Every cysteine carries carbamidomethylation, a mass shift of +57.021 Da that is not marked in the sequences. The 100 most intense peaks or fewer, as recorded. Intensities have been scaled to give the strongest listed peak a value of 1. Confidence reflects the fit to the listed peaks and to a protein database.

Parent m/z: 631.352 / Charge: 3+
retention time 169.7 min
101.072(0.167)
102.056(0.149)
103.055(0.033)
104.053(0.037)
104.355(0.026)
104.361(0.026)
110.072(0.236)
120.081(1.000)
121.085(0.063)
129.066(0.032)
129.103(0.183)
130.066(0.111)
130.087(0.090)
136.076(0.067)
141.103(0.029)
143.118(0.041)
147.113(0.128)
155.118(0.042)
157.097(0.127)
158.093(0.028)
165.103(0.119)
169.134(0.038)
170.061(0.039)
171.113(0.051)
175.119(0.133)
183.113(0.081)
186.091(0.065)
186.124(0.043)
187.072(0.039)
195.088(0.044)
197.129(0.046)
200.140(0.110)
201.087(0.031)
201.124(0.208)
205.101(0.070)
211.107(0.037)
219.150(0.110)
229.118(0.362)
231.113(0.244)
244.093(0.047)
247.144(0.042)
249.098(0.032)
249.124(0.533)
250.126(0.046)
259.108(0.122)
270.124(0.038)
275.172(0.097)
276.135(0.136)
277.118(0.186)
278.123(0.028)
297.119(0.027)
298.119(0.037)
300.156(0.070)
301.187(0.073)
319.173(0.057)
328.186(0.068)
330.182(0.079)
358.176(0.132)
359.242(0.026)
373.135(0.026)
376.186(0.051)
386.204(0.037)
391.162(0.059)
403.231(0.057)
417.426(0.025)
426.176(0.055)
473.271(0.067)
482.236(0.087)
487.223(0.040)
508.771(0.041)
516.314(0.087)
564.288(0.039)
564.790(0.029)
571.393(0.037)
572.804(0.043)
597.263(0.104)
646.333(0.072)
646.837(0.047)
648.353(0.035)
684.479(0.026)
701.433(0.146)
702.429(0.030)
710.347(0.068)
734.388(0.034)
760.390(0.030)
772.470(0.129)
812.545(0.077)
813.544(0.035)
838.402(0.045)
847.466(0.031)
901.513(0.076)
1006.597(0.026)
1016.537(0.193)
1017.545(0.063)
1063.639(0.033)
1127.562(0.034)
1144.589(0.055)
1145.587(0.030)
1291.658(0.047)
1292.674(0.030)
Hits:
- VGIFGHSMGGHGALVLALR (99%)
Intensity explained: 22% | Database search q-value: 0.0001 | Source protein: S-formylglutathione hydrolase (fghA, A0ABR4RK75) | Taxon: Bordetella bronchiseptica | Order not shown by the fragments: V1-G2, I3-M8, G9-A13, V15-L16, A17-L18
Annotated peaks: 104.053 = imm. M, 110.072 = imm. H, 120.081 = imm. F, 121.085 = imm. F isotope, 129.103 = a2, 157.097 = b2, 158.093 = y1-NH3, 175.119 = y1, 359.242 = y3, 571.393 = y5, 684.479 = y6, 1063.639 = y11

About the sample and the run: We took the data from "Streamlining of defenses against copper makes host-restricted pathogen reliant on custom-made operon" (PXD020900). Species: Bordetella bronchiseptica. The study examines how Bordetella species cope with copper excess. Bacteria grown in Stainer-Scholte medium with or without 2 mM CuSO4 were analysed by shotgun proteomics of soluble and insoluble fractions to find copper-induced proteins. Sample details: material: cells; medium: Stainer-Scholte medium. Proteolytic enzyme: trypsin. Instrument: Q Exactive.